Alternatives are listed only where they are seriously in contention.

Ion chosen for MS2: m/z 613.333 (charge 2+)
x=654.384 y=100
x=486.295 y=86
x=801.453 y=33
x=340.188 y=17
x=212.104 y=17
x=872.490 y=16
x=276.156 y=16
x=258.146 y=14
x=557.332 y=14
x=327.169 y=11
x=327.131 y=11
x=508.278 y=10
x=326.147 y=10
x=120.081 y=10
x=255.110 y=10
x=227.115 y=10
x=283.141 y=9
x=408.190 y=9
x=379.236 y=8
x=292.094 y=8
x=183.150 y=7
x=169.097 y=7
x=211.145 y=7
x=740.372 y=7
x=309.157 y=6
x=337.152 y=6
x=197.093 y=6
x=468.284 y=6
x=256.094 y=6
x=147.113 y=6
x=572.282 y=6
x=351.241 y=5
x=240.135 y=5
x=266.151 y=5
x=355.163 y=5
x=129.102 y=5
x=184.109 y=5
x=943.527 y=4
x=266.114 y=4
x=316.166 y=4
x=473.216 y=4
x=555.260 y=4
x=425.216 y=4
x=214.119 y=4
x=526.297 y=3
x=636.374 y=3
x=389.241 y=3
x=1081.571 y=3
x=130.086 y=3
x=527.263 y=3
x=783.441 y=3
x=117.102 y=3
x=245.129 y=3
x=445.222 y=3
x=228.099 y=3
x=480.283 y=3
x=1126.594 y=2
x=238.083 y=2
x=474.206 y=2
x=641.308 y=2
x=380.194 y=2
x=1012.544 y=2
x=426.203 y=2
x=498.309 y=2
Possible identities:
1. YYRTGVLEPK [55%]
2. YYRTGVLPEK [30%]
Precursor neutral mass: 1224.651 Da
Fragment assignments (best match): y1 (147.11); y4 (486.30); b2 (327.13); b5 (641.31); b6 (740.37); y1-H2O (129.10); y1-NH3 (130.09); y4-H2O (468.28); internal TGV-H2O (240.14); internal TGV (258.15); internal LEP (340.19)

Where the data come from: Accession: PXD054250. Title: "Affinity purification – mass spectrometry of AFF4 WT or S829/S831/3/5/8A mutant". Biological source: Homo sapiens. The sample: strain: HEK293T; material: cells; treatment: insulin; dose: 100 nM; time: 30 min; extract: anti-FLAG immunoprecipitation. The proteins had been digested by trypsin. The instrument was Orbitrap Fusion Lumos. Peaks come from MaxQuant's processed lists, in which most multiply charged fragments are given as 1+.